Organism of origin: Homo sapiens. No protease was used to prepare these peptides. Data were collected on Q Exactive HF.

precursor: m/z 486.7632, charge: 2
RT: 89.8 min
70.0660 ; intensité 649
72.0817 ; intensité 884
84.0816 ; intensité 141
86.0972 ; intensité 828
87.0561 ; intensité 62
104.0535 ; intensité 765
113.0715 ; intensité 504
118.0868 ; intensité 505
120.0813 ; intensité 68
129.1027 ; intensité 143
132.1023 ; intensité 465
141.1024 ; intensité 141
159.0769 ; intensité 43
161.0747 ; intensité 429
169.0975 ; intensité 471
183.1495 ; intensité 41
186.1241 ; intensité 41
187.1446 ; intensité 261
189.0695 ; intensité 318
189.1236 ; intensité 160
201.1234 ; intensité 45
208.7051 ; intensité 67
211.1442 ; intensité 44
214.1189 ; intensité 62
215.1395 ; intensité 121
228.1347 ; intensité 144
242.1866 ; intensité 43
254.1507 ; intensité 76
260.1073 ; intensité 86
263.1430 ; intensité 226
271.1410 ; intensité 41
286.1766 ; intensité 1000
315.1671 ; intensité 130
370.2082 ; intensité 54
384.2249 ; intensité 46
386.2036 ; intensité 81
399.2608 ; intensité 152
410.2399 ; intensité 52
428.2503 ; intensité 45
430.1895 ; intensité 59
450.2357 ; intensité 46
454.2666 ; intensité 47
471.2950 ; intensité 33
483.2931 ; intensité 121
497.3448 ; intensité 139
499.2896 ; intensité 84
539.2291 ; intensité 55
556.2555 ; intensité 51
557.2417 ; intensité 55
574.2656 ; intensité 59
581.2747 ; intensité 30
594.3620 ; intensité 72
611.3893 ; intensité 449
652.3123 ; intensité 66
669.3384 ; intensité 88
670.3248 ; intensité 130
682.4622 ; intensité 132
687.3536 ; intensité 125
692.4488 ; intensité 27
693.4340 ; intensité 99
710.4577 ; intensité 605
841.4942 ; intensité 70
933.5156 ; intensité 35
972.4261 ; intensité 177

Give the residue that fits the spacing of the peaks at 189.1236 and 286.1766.
Difference 97.0530, in line with proline (P) (residue mass 97.0528).

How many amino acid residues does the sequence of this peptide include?
10 residues in total.

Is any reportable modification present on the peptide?
None to report.

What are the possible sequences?
1) GMASLNLPAV - confident

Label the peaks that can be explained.
286.18	y3
72.08	imm(V)
86.10	imm(L/I)
104.05	imm(M)
70.07	imm(P)
118.09	y1
169.10	int PA
161.07	a2
189.07	b2
189.12	y2
399.26	y4
228.13	int LN
141.10	int PA-CO
315.17	int SLN
670.32	b7-NH3
687.35	b7
669.34	b7-H2O
260.11	b3
386.20	int ASLN
87.06	imm(N)
574.27	b6
557.24	b6-NH3
556.26	b6-H2O
428.25	int SLNL
201.12	int SL
211.14	int LP
159.08	int AS
183.15	int LP-CO
Likely also present: KVLGVNVML (2+), giving y1 132.10, y2 263.14, b5 497.34, b6 611.39, b7 710.46, b8 841.49